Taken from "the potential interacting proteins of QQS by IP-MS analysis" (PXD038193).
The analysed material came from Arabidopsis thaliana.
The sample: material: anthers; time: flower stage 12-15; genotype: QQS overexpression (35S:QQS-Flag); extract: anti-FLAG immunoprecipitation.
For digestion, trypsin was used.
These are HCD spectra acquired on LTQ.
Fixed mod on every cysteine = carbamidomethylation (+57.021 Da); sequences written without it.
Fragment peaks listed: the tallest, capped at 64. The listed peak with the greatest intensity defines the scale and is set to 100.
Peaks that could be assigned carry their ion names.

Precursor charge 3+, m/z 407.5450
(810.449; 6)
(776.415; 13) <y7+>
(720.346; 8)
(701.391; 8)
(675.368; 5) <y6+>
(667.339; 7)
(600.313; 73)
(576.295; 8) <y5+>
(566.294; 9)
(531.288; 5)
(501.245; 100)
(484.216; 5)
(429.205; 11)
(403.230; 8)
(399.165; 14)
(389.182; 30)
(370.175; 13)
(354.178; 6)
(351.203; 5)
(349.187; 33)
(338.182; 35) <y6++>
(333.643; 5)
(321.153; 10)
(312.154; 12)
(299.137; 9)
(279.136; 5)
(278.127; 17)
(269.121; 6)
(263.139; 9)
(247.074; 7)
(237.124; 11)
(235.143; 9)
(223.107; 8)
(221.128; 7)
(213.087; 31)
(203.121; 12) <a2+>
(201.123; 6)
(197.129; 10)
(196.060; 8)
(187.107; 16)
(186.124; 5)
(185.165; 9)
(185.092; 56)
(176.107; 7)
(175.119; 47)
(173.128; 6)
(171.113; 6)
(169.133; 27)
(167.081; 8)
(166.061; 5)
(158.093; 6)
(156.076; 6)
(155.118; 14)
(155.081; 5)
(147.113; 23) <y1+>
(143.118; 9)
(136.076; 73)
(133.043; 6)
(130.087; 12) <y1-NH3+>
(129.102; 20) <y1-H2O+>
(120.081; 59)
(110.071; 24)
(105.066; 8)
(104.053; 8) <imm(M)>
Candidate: VMDVTVEDGKK
Confidence: strong, 90%
Modifications: none | Theoretical neutral mass: 1219.6118 Da | Precursor error: +1.1 ppm